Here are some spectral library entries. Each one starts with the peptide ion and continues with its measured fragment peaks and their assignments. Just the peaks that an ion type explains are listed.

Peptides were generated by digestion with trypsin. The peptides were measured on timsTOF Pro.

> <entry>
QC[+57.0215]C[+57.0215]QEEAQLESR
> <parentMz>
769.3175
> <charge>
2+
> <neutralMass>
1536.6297
mz | Abundance | Annotation
272.067 | 180 | b2-NH3
449.120 | 630 | b3
632.334 | 986 | y5
703.371 | 504 | y6
705.301 | 210 | y11²⁺
760.794 | 151 | p-NH3²⁺
832.417 | 206 | y7
889.274 | 193 | b7-NH3
961.455 | 999 | y8
1249.557 | 185 | y10
P(correct): 99%

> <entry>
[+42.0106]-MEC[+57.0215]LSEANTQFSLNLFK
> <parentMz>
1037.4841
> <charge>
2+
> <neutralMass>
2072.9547
mz | Abundance | Annotation
403.161 | 96 | int. EC[+57.0215]L
445.118 | 193 | b3-H2O
463.128 | 999 | b3
504.285 | 94 | y4-NH3
521.304 | 655 | y4
576.214 | 725 | b4
634.391 | 529 | y5
645.232 | 805 | b5-H2O
663.246 | 507 | b5
721.420 | 422 | y6
774.280 | 240 | b6-H2O
845.312 | 157 | b7-H2O
863.324 | 312 | b7
868.492 | 884 | y7
886.429 | 202 | y15²⁺
996.554 | 236 | y8
1028.971 | 126 | p-NH3²⁺
1078.423 | 202 | b9
1097.590 | 105 | y9
1098.599 | 132 | y9+i
1211.634 | 301 | y10
1282.673 | 604 | y11
P(correct): 99%